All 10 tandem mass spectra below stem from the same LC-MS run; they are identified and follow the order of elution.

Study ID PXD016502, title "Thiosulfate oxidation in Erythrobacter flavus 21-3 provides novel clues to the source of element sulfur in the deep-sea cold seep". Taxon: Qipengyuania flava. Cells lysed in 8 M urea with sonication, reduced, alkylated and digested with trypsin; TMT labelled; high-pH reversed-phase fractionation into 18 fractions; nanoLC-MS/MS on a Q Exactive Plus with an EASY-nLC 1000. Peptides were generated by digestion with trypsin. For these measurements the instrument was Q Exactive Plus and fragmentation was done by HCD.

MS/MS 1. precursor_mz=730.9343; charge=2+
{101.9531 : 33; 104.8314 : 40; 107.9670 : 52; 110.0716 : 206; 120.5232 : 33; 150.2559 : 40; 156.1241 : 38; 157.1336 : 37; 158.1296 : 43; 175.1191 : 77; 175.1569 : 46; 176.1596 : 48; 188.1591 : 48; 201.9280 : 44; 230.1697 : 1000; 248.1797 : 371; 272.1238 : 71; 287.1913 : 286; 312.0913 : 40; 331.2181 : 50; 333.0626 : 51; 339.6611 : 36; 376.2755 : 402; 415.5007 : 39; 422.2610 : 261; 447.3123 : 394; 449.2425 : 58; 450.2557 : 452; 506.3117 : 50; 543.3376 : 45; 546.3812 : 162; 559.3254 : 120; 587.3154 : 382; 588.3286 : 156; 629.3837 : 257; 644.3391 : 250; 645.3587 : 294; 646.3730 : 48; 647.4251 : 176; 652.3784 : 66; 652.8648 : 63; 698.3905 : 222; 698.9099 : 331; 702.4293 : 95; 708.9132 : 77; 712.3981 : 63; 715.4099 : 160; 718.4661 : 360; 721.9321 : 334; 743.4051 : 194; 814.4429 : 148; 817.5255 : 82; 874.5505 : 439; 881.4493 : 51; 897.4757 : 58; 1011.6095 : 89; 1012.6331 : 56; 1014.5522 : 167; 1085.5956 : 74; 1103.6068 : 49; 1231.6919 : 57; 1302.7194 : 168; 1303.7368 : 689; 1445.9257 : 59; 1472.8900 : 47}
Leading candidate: (+229.16)-GYHGVATVAK(+229.16)
Assignment confidence: near certain, 99%
Labelled peaks:
110.07	Imm-H
230.17	whole tag
287.19	b1
376.28	y1
422.26	a2
447.31	y2
449.24	b7-H2O^2+
450.26	b2
506.31	y8^2+
546.38	y3
559.33	a3
587.32	b3
644.34	b4
647.43	y4
715.41	a5
718.47	y5
721.93	p-H2O^2+
743.41	b5
814.44	b6
817.53	y6
874.55	y7
897.48	b7-H2O
1011.61	y8
1014.55	b8
1085.60	b9

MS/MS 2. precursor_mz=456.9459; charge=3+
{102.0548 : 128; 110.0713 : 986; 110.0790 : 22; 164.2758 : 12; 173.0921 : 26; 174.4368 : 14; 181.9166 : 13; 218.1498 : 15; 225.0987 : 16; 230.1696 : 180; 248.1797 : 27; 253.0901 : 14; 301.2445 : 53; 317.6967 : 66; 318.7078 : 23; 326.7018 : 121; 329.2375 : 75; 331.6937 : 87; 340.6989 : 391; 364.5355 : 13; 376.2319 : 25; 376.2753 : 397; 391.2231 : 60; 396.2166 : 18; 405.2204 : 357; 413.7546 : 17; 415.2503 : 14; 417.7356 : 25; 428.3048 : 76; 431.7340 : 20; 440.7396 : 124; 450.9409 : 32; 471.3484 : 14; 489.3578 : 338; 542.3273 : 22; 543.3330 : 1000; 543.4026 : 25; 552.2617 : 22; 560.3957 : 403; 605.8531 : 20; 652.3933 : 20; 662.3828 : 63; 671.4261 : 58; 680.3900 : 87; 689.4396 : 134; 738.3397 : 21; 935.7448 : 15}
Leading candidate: (+229.16)-VVDHEALK(+229.16)
Assignment confidence: near certain, 99%
Labelled peaks:
102.05	Imm-E
110.07	Imm-H
225.10	internal-DH-CO
230.17	whole tag
253.09	internal-DH
301.24	a1
329.24	b1
331.69	b4-H2O^2+
340.70	b4^2+
376.28	y1
396.22	b5-H2O^2+
405.22	b5^2+
413.75	y5^2+
428.30	b2
431.73	b6-H2O^2+
440.74	b6^2+
450.94	p-H2O^3+
471.35	y2-H2O
489.36	y2
543.33	b3
560.40	y3
652.39	a4
662.38	b4-H2O
671.43	y4-H2O
680.39	b4
689.44	y4

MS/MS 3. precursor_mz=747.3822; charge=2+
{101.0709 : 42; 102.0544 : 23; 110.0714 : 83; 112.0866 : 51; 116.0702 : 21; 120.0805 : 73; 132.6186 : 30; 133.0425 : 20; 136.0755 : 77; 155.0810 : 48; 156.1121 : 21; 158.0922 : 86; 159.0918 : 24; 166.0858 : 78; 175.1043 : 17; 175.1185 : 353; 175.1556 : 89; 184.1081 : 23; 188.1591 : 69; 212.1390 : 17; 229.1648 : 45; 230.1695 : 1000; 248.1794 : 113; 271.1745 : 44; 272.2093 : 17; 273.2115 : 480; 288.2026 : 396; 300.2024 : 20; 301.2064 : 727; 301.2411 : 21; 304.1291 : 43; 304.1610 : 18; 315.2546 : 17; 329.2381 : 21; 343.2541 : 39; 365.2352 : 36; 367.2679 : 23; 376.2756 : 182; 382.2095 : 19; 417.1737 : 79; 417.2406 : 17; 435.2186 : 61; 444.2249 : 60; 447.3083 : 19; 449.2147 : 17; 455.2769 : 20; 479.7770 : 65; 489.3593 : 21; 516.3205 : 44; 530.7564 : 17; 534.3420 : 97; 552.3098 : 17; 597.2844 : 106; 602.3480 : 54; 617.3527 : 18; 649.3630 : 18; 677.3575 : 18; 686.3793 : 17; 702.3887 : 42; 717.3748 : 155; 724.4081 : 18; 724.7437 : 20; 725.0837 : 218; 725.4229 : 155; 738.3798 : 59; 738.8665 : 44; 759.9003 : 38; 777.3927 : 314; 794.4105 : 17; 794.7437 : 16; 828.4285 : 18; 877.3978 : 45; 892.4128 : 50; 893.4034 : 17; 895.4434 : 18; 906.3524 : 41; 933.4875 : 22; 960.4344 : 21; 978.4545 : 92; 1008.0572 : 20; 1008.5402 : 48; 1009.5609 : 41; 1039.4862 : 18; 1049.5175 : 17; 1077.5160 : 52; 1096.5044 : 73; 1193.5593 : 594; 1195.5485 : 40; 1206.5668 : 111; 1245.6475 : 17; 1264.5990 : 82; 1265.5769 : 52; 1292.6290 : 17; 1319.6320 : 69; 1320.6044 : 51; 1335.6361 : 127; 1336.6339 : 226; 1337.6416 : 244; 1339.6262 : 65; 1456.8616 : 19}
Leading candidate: (+229.16)-APGFDC(+57.02)TVELR
Assignment confidence: near certain, 99%
Labelled peaks:
102.05	Imm-E
112.09	Imm-R-NH3
120.08	Imm-F
133.04	Imm-C(cam)
155.08	internal-PG
158.09	y1-NH3
175.12	y1
230.17	whole tag
271.17	y2-NH3
273.21	a1
288.20	y2
301.21	b1
417.17	internal-PGFD
417.24	y3
455.28	b3
516.32	y4
597.28	y10^2+
602.35	b4
617.35	y5
717.37	b5
738.38	p-H2O^2+
738.87	p-NH3^2+
777.39	y6
877.40	b6
892.41	y7
960.43	b7-H2O
978.45	b7
1039.49	y8
1077.52	b8
1096.50	y9
1193.56	y10
1206.57	b9
1319.63	b10

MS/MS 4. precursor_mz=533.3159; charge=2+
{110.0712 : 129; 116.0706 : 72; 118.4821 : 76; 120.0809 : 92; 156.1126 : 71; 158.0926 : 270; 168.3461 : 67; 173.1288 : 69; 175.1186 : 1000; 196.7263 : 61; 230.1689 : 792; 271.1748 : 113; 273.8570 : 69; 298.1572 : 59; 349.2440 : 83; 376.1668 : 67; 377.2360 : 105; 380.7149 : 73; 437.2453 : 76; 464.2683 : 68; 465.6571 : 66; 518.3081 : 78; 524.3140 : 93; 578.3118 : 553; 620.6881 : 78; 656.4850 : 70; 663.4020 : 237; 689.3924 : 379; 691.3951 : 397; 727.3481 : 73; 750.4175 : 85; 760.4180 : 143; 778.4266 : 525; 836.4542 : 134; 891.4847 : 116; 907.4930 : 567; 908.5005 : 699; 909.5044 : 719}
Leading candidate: (+229.16)-FSNLSLR
Assignment confidence: near certain, 99%
Labelled peaks:
120.08	Imm-F
158.09	y1-NH3
175.12	y1
230.17	whole tag
271.17	y2-NH3
349.24	a1
377.24	b1
464.27	b2
524.31	p-H2O^2+
578.31	b3
663.40	a4
689.39	y6
691.40	b4
760.42	b5-H2O
778.43	b5

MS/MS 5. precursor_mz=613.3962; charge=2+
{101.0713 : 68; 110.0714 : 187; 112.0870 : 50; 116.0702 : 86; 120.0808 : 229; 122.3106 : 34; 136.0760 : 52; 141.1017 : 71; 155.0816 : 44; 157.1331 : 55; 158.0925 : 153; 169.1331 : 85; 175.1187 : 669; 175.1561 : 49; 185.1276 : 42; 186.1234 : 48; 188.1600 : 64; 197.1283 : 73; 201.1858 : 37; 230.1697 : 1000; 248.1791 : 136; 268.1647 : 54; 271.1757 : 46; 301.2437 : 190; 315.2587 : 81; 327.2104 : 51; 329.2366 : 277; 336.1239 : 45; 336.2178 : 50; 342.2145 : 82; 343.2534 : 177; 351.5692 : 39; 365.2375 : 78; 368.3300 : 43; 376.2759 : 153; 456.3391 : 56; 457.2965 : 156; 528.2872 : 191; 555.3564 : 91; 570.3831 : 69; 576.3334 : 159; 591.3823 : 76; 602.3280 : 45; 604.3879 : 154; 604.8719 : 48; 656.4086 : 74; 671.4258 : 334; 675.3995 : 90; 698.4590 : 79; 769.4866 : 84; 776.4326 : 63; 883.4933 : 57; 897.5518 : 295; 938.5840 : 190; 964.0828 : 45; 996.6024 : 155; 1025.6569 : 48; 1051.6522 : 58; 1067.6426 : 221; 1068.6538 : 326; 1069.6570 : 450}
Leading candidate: (+229.16)-VQLTPVAIR
Assignment confidence: near certain, 99%
Labelled peaks:
101.07	Imm-Q
112.09	Imm-R-NH3
158.09	y1-NH3
175.12	y1
230.17	whole tag
268.16	internal-PVA
271.18	y2-NH3
301.24	a1
329.24	b1
342.21	y3-NH3
457.30	b2
555.36	y5
570.38	b3
604.39	p-H2O^2+
604.87	p-NH3^2+
656.41	y6
671.43	b4
769.49	y7
897.55	y8
938.58	b7
1051.65	b8

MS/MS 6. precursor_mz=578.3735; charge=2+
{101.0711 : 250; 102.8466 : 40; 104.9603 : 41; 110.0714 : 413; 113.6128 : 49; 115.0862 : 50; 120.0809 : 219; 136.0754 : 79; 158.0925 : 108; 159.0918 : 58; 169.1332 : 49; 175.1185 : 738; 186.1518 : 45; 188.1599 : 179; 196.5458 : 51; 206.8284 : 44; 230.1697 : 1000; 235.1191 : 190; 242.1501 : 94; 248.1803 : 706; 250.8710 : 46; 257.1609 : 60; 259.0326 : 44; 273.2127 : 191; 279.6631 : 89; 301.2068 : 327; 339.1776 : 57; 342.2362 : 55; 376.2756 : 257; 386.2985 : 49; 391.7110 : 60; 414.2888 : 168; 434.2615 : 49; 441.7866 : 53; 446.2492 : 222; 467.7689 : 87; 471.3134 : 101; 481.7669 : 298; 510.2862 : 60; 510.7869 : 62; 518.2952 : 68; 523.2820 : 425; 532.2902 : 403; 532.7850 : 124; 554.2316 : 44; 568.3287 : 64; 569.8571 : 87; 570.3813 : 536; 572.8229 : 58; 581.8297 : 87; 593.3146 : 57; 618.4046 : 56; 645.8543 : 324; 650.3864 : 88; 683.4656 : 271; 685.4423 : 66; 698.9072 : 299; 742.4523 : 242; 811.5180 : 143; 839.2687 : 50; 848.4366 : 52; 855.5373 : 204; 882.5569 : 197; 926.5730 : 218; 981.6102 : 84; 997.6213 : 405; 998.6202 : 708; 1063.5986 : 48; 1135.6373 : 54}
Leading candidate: (+229.16)-AIGVLQAVR
Assignment confidence: near certain, 99%
Labelled peaks:
101.07	Imm-Q
158.09	y1-NH3
175.12	y1
230.17	whole tag
257.16	y2-NH3
273.21	a1
301.21	b1
386.30	a2
414.29	b2
471.31	b3
569.86	p-NH3^2+
570.38	b4
683.47	b5
685.44	y6
742.45	y7
811.52	b6
855.54	y8
882.56	b7
981.61	b8

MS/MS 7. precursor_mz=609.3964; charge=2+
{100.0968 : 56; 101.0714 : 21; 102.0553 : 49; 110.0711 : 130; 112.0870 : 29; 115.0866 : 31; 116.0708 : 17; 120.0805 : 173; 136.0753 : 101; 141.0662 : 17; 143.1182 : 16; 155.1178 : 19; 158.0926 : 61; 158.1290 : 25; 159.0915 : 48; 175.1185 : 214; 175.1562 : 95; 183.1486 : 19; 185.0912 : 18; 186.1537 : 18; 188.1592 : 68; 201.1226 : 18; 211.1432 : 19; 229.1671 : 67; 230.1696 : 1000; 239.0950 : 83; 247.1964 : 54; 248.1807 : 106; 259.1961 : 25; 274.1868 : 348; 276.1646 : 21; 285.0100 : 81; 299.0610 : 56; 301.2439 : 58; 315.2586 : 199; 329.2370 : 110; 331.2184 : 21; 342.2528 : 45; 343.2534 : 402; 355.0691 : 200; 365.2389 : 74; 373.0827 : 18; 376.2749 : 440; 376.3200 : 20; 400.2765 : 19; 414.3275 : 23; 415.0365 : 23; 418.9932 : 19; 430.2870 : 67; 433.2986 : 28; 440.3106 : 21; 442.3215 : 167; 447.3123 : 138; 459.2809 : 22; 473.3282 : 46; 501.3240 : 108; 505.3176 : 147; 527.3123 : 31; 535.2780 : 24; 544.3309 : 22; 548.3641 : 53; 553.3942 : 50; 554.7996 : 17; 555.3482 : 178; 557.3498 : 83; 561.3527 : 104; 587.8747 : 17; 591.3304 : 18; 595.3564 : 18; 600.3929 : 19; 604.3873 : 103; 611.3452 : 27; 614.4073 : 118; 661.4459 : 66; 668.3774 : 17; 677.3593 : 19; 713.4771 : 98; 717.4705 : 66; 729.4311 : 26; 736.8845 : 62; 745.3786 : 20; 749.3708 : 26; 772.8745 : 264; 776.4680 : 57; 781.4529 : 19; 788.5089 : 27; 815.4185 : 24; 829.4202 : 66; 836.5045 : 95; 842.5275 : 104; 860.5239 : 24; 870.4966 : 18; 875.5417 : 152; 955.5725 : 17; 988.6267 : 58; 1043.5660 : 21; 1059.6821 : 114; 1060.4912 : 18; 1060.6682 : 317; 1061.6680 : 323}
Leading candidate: (+229.16)-LSALVEK(+229.16)
Assignment confidence: near certain, 99%
Labelled peaks:
102.06	Imm-E
230.17	whole tag
315.26	a1
343.25	b1
376.27	y1
430.29	b2
473.33	a3
501.32	b3
505.32	y2
600.39	p-H2O^2+
604.39	y3
614.41	b4
713.48	b5
717.47	y4
788.51	y5
842.53	b6
875.54	y6

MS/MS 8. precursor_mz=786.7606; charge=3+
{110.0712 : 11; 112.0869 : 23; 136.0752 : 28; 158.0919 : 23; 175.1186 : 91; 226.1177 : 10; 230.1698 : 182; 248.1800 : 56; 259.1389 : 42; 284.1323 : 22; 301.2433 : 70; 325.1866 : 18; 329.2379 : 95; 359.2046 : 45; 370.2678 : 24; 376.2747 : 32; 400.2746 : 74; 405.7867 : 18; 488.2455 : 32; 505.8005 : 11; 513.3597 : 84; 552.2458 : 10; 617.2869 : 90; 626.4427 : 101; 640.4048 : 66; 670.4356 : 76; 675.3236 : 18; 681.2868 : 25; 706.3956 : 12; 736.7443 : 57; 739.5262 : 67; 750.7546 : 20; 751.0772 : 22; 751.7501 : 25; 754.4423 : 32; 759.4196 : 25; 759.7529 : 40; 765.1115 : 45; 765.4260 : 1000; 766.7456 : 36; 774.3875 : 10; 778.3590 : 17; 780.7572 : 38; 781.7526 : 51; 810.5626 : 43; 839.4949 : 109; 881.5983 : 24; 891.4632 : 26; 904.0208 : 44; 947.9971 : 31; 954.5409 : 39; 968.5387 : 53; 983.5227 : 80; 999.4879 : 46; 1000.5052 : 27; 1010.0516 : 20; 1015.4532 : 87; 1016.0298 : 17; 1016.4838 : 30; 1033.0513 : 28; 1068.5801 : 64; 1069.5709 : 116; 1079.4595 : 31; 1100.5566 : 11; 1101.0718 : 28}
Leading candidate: (+229.16)-VALLLAANQRPVSDEEM(+15.99)TR
Assignment confidence: near certain, 99%
Labelled peaks:
112.09	Imm-R-NH3
158.09	y1-NH3
175.12	y1
230.17	whole tag
259.14	y2-NH3
301.24	a1
329.24	b1
359.20	y3-CH4SO
400.27	b2
488.25	y4-CH4SO
513.36	b3
552.25	y4
617.29	y5-CH4SO
626.44	b4
640.40	b10^2+
681.29	y5
739.53	b5
765.43	p-CH4SO^3+
780.76	p-H2O^3+
810.56	b6
839.49	b14^2+
881.60	b7
904.02	b15^2+
968.54	b16^2+
1033.05	b17-H2O^2+
1079.46	y9

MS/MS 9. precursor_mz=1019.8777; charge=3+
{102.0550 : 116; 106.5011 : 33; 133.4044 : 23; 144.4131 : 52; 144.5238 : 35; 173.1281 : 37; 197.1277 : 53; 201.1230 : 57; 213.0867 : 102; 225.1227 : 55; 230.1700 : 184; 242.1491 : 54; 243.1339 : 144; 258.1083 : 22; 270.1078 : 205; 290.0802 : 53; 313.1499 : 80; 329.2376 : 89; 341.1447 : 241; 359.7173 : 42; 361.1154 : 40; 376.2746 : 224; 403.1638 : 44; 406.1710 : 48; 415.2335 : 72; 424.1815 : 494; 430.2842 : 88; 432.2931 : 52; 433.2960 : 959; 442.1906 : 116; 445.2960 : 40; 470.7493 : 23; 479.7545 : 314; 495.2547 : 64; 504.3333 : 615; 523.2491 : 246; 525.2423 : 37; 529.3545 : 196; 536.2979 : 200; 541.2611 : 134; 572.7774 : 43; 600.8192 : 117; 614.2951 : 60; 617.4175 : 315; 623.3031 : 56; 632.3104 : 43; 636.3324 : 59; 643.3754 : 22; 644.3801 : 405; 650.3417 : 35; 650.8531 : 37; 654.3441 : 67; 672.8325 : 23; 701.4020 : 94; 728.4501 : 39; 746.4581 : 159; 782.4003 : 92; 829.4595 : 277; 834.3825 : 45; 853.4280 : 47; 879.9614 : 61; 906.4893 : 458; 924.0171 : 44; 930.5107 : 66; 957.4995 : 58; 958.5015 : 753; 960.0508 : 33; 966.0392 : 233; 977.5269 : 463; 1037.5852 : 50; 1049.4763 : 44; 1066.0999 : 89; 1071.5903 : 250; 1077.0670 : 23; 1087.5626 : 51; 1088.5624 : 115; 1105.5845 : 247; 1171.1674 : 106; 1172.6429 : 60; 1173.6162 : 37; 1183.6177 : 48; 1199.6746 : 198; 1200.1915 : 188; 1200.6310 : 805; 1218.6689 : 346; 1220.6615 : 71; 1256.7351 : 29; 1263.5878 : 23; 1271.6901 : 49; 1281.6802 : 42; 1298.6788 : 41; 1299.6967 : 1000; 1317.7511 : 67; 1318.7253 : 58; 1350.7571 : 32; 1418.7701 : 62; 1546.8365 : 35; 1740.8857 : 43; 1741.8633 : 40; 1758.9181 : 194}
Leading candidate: (+229.16)-VTVDGQEIEVPDGATVLQAC(+57.02)ELAGK(+229.16)
Assignment confidence: near certain, 99%
Labelled peaks:
102.06	Imm-E
173.13	internal-TV-CO
197.13	internal-VP
201.12	internal-TV
213.09	internal-PD
225.12	internal-EI-H2O
230.17	whole tag
242.15	internal-LQ
243.13	internal-EI
258.11	internal-QE
270.11	internal-PDG
290.08	internal-C(+57.02)E
329.24	b1
341.14	internal-PDGA
361.12	internal-AC(+57.02)E
376.27	y1
403.16	internal-C(+57.02)EL
430.28	b2
433.30	y2
442.19	internal-PDGAT
504.33	y3
529.35	b3
541.26	internal-PDGATV
617.42	y4
644.38	b4
650.85	y10-NH3^2+
701.40	b5
728.45	y5-H2O
746.46	y5
829.46	b6
879.96	y15^2+
906.49	y6
930.51	a7
958.50	b7
977.53	y7
1071.59	b8
1088.56	y8-NH3
1105.58	y8
1200.63	b9
1218.67	y9
1281.68	b10-H2O
1299.70	b10
1546.84	y13
1740.89	b15
1758.92	y15

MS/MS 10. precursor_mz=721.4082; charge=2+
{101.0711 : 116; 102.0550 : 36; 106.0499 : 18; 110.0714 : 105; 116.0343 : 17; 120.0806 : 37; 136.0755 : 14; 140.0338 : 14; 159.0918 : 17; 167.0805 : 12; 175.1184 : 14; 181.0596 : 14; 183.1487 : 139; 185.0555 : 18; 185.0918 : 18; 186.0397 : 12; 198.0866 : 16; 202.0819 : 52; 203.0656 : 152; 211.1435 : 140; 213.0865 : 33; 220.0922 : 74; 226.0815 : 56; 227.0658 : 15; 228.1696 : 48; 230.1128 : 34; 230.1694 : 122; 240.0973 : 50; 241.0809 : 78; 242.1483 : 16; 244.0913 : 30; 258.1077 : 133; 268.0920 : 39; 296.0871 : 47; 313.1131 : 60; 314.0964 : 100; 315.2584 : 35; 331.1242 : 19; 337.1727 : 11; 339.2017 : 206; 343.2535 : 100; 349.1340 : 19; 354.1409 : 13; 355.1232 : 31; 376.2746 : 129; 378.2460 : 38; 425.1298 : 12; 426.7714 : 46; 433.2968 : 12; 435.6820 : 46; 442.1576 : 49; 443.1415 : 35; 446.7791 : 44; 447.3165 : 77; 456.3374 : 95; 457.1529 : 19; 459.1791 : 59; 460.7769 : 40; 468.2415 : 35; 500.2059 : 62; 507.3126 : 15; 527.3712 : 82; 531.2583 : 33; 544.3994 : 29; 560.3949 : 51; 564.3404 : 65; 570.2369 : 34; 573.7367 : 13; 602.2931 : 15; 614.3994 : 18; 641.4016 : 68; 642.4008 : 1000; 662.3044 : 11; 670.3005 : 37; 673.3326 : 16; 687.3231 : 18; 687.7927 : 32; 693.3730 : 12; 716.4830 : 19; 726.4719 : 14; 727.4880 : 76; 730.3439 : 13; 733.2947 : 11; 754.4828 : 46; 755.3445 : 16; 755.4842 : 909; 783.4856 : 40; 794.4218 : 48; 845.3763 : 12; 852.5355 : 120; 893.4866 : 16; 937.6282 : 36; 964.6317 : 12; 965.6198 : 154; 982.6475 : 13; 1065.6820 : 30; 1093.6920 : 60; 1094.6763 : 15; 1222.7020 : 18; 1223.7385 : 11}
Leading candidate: (+229.16)-LLADLPLQENS
Assignment confidence: near certain, 99%
Labelled peaks:
101.07	Imm-Q
102.06	Imm-E
106.05	y1
183.15	internal-LP-CO
202.08	y2-H2O
203.07	y2-NH3
211.14	internal-LP
220.09	y2
226.08	internal-EN-H2O
230.11	internal-QE-CO
230.17	whole tag
240.10	internal-QE-H2O
242.15	internal-LQ
244.09	internal-EN
258.11	internal-QE
315.26	a1
331.12	y3-H2O
339.20	internal-PLQ
343.25	b1
349.13	y3
456.34	b2
459.18	y4-H2O
468.24	internal-PLQE
527.37	b3
642.40	b4
670.30	y6-NH3
687.32	y6
727.49	a5
755.48	b5
852.54	b6
937.63	a7
965.62	b7